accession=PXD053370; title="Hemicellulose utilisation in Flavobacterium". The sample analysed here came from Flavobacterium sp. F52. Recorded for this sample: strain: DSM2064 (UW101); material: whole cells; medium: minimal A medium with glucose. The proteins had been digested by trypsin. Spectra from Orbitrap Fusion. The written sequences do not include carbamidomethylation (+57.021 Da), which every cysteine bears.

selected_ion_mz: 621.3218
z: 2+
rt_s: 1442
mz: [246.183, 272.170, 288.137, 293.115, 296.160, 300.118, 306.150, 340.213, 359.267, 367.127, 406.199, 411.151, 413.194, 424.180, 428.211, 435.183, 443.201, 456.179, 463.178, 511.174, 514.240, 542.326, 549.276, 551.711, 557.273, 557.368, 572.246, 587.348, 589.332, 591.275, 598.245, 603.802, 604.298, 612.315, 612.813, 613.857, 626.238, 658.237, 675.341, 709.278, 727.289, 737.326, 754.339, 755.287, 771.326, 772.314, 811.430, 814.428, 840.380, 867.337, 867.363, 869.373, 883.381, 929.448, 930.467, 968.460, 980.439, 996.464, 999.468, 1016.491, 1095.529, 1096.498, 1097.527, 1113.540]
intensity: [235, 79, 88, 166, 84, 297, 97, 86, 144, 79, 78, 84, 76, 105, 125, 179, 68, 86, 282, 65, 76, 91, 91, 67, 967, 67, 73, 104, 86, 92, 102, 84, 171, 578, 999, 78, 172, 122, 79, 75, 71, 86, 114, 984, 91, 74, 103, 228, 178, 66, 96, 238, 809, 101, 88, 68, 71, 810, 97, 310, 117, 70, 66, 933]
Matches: {"KPSDYYELVK": 0.99}
Modifications: none; Chemical formula: C58H88N12O18; Theoretical neutral mass: 1240.6340 Da; Backbone bonds with an ion: 9 of 9; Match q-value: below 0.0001; Neutral mass: 1240.629 Da; Order not fixed by the main ion series: none
Peak identities: [(246.18, "y2"), (293.12, "internal YE"), (296.16, "b3-17"), (300.12, "internal PSD"), (359.27, "y3"), (406.20, "internal YEL"), (428.21, "b4"), (456.18, "internal YYE"), (463.18, "internal PSDY"), (557.27, "y9^2+"), (591.28, "b5"), (612.32, "parent-18^2+"), (612.81, "parent-17^2+"), (754.34, "b6"), (755.29, "internal PSDYYE"), (814.43, "y6"), (883.38, "b7"), (929.45, "y7"), (996.46, "b8"), (999.47, "y8-17"), (1016.49, "y8"), (1095.53, "b9"), (1096.50, "y9-17"), (1113.54, "y9")]